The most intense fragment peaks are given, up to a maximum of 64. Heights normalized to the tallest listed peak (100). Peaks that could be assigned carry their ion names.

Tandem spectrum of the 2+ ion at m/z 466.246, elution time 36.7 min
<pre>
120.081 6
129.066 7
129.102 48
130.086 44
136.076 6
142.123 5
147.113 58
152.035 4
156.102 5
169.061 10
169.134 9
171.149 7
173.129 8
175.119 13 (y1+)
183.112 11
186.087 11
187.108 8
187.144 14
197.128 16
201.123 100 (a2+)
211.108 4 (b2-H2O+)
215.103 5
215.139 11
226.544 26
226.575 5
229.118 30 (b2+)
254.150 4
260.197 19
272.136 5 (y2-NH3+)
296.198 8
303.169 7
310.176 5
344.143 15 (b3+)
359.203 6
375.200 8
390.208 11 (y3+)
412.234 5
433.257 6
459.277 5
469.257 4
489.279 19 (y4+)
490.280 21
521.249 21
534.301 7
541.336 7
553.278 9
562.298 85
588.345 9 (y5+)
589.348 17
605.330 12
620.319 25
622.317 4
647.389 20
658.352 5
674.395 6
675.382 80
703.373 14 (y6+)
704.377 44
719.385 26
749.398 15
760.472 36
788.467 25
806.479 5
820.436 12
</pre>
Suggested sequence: DLDVVTNR (confidence 0.99)
Modified residues: none; Cleavages seen: 5 of 7; Protein: GTPase, probable translation factor (Ferpe_1263, H9UCV0); Location: 125-132; Taxon: Fervidobacterium pennivorans; Observed mass: 930.477 Da

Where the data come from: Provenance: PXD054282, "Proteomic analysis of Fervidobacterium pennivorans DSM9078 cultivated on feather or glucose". The sample was sourced from Fervidobacterium pennivorans DSM 9078. The sample: strain: DSM 9078; genome: CP003260. Proteins were cut into peptides with trypsin. Instrument of acquisition: Orbitrap Exploris 480.